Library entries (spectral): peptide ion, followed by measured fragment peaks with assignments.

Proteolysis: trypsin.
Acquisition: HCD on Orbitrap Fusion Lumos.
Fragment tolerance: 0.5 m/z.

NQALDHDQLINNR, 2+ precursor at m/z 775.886
1124.7 100 = y9,
1009.6 97 = y8,
767.3 79 = precursor-H2O^2+,
758.7 78,
243.1 73 = b2,
655.1 69 = y11^2+,
757.5 69 = y6,
872.5 67 = y7,
314.2 66 = b3,
1237.7 62 = y10,
1308.8 62 = y11,
767.9 55,
1125.6 50 = y9 isotope,
505.5 40 = y8^2+,
1010.5 39 = y8 isotope,
403.3 37 = y3,
1309.7 37 = y11 isotope,
516.4 34 = y4,
1238.7 32 = y10 isotope,
629.4 31 = y5,
723.8 24,
226.1 23 = b2-NH3,
619.4 21 = y10^2+,
873.5 21 = y7 isotope,
710.2 21,
563.0 20 = y9^2+,
794.4 19 = b7,
724.5 17,
297.2 17 = b3-NH3,
759.4 16,
1035.6 16 = b9,
922.5 15 = b8,
750.0 13,
711.0 13,
719.2 12 = y12^2+,
1148.6 12 = b10,
542.3 11 = b5,
740.5 11 = y6-NH3,
1107.6 10 = y9-NH3,
679.4 10 = b6,
715.1 10,
427.3 10 = b4,
680.5 9,
175.1 9 = y1,
554.3 9,
1247.7 9,
496.3 9 = y8-H2O^2+,
610.5 8 = y10-H2O^2+,
651.3 8 = a6,
386.3 8 = y3-NH3,
515.4 8,
315.2 8,
244.1 7,
746.5 7,
741.5 7,
630.4 7 = y5 isotope,
517.4 7 = y4 isotope,
646.6 7,
722.5 7,
272.1 7 = y2-NH3,
253.1 7,
545.5 7,
624.6 7,
701.2 6
Probability: 99%

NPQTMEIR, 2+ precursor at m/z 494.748
649.4 100 = y5,
437.9 86 = y7^2+,
477.6 54,
777.4 44 = y6,
447.9 40,
288.3 39 = y2,
548.3 33 = y4,
429.0 32,
417.3 32 = y3,
650.4 32 = y5 isotope,
478.3 23,
760.5 23 = y6-NH3,
778.4 21 = y6 isotope,
469.4 18,
380.4 15 = y6-H2O^2+,
226.1 14,
486.1 12 = precursor-H2O^2+,
306.1 12,
468.6 12,
787.5 11,
438.8 11,
549.3 11 = y4 isotope,
175.1 11 = y1,
429.8 10,
347.2 9,
323.1 9 = b3-NH3,
195.1 9 = b2-NH3,
424.2 8 = b4-NH3,
173.1 8,
761.4 7 = y6-NH3 isotope,
340.2 7 = b3,
442.8 7,
399.2 7,
418.3 7 = y3 isotope,
184.1 7 = a2,
212.2 6 = b2,
407.1 6,
788.5 6,
759.4 6 = y6-H2O,
631.4 6 = y5-H2O,
379.2 5,
327.2 5,
874.5 5 = y7,
394.5 5,
289.2 5,
587.3 4,
322.0 4,
460.0 4,
389.4 4,
264.1 4,
305.2 4,
875.5 4,
371.3 4,
362.2 4,
390.4 4,
456.7 4,
201.1 3,
420.3 3,
281.1 3,
574.3 3,
673.4 3,
742.4 3,
473.2 3,
236.2 3
Probability: 99%

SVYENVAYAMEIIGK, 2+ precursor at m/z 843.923
995.6 100 = y9,
924.5 51 = y8,
996.6 39 = y9 isotope,
761.5 39 = y7,
293.2 32,
159.1 32 = a2,
407.2 32,
679.3 26,
1094.6 26 = y10,
1208.7 26 = y11,
317.3 23 = y3,
559.3 22 = y5,
204.1 22 = y2,
187.1 21 = b2,
566.3 20,
1337.7 19 = y12,
430.4 19 = y4,
690.4 18 = y6,
445.3 16,
925.5 16 = y8 isotope,
1500.9 15 = y13,
506.3 14,
350.2 13 = b3,
692.4 13 = b6,
1338.7 13 = y12 isotope,
576.3 13 = b5-NH3,
332.2 12 = b3-H2O,
479.2 12 = b4,
1209.7 12 = y11 isotope,
374.2 12,
762.4 11 = y7 isotope,
779.4 11,
560.4 11 = y5 isotope,
478.2 11,
1095.5 10 = y10 isotope,
408.2 10,
265.1 10,
608.3 10,
558.4 10,
647.4 10,
495.2 9,
532.2 9,
577.3 9,
530.2 9,
548.3 9,
675.4 9 = b6-NH3,
186.1 9 = y2-H2O,
593.4 9 = b5,
461.2 9 = b4-H2O,
202.1 8,
575.4 8 = b5-H2O,
792.4 8,
1016.6 8,
648.3 8,
680.4 8,
1128.6 7 = b10,
778.4 7,
651.4 7,
763.4 7 = b7,
801.6 7,
1501.7 7 = y13 isotope,
343.2 7,
305.2 7,
315.2 7
Probability: 99%

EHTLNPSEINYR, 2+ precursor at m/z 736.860
878.5 100 = y7,
1206.7 52 = y10,
267.1 48 = b2,
992.6 47 = y8,
879.5 37 = y7 isotope,
1105.6 37 = y9,
718.5 34,
195.1 32,
460.3 32,
1207.7 29 = y10 isotope,
350.2 29 = b3-H2O,
993.5 26 = y8 isotope,
459.3 23,
719.5 23,
249.1 22 = b2-H2O,
834.5 21,
368.2 20 = b3,
727.8 17 = precursor-H2O^2+,
234.1 17,
1106.6 17 = y9 isotope,
213.1 16,
458.3 15,
728.5 14,
359.2 14,
577.3 14 = b5-H2O,
246.2 12,
308.2 12,
835.5 12,
1188.6 12 = y10-H2O,
559.4 10,
1004.5 10 = b9-NH3,
221.1 10,
461.3 10,
247.2 10,
1003.5 9 = b9-H2O,
417.3 9,
261.2 9,
565.3 9 = y4,
390.2 9 = b7^2+,
284.2 8,
672.5 8 = y11^2+,
332.2 8,
790.4 8,
561.4 8,
435.3 8 = y3-NH3,
463.3 8 = b4-H2O,
1189.6 8,
550.4 8,
590.3 8,
607.4 8,
314.2 8,
175.1 8 = y1,
933.5 8,
260.3 8,
250.1 8,
747.4 8,
369.2 8,
312.2 8,
649.5 7,
975.5 7 = y8-NH3,
562.3 7,
599.3 7,
511.3 7 = b9^2+,
484.3 7
Probability: 99%

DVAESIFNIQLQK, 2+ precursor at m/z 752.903
890.6 100 = y7,
187.2 65 = a2,
1090.8 63 = y9,
215.3 61 = b2,
891.6 41 = y7 isotope,
743.5 36 = y6,
286.2 34 = b3,
516.4 34 = y4,
1091.7 31 = y9 isotope,
1003.7 28 = y8,
388.4 26 = y3,
1219.8 25 = y10,
201.3 25,
1290.7 23 = y11,
484.3 19 = b5-H2O,
629.5 19 = y5,
744.5 16,
270.2 16,
499.4 15 = y4-NH3,
288.2 15,
1220.8 15 = y10 isotope,
1291.7 15 = y11 isotope,
415.3 14 = b4,
1004.7 14 = y8 isotope,
1015.6 13,
275.3 12 = y2,
173.3 11,
258.3 11 = a3 or y2-NH3,
503.3 11,
498.4 11 = y4-H2O,
616.4 10,
376.3 10,
1014.7 10,
355.3 10,
502.3 9 = b5,
397.3 9 = b4-H2O,
597.4 9 = b6-H2O,
242.2 9,
375.3 9,
262.2 9,
356.3 8,
517.4 8 = y4 isotope,
257.3 7 = y2-H2O,
468.3 7,
873.6 7 = y7-NH3,
377.3 7,
383.3 6,
599.4 6,
575.4 6,
328.3 6,
1073.7 6 = y9-NH3,
686.5 6 = y12-H2O^2+,
726.5 6 = y6-NH3,
387.4 5 = a4,
630.5 5 = y5 isotope,
469.3 5,
1201.7 5 = y10-H2O,
615.4 5 = b6,
462.3 5,
216.2 5,
1016.6 5,
483.3 5,
370.4 4 = y3-H2O,
727.5 4
Probability: 99%

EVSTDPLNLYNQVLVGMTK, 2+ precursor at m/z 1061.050
1590.8 100,
1152.6 87 = y10,
436.3 82 = y4,
1589.9 63 = y14,
795.8 62 = y14^2+,
989.6 62 = y9,
1379.8 60 = y12,
1380.8 43 = y12 isotope,
648.4 43 = y6,
1266.8 41,
248.2 38 = y2,
1265.8 37 = y11,
535.3 36 = y5,
201.1 34 = a2,
1153.7 34 = y10 isotope,
1154.8 33,
1043.4 32,
298.2 32 = b3-H2O,
286.1 31,
858.4 31,
649.4 30,
438.3 30,
325.2 30,
514.2 29 = b5-H2O,
496.2 27,
715.6 26,
773.0 25,
601.4 25 = a6,
875.5 24 = y8,
553.5 24,
437.2 24 = y4 isotope,
990.7 24 = y9 isotope,
1591.7 24,
747.4 23 = y7,
843.5 23,
840.6 23,
357.3 23,
787.5 21,
890.5 21,
792.6 21,
363.1 20,
951.4 20,
728.5 20,
460.2 20,
709.4 20,
748.7 20,
724.3 20 = b7-H2O,
1704.9 19 = y15,
558.1 19,
946.7 18,
726.1 18,
411.2 18,
650.3 18,
1211.9 18,
183.1 18,
1097.7 18,
1325.7 18,
969.7 18,
536.2 18,
725.3 17,
824.4 17,
991.6 17,
807.9 17,
568.5 17
Probability: 99%